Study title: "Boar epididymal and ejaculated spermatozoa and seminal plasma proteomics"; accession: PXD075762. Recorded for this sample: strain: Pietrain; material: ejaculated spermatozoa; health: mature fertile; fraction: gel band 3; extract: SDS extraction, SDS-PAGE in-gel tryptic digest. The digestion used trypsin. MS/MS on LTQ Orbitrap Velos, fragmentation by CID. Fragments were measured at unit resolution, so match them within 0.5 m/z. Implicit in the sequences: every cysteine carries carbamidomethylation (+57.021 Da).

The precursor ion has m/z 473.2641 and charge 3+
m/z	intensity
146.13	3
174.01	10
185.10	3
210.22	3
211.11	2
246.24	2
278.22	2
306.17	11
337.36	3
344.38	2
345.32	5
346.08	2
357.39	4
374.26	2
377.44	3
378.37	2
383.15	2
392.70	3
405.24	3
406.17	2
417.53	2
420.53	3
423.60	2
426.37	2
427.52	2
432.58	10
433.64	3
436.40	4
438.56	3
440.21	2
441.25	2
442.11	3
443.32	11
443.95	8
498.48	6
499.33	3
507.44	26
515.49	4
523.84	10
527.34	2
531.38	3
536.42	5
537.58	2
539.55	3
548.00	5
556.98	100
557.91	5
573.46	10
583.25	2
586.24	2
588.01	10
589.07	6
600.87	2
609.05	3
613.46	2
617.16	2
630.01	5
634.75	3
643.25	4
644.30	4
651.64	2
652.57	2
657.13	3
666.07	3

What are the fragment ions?
y9 2+ 507.44; y10 2+ +V 556.98; b2 +SW(diox) 306.17; b3 +V 405.24; y8 2+ or b7-H2O 2+ 443.32

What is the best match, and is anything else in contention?
1. SW(diox)VQTLRPLSAK [fairly confident, 90%]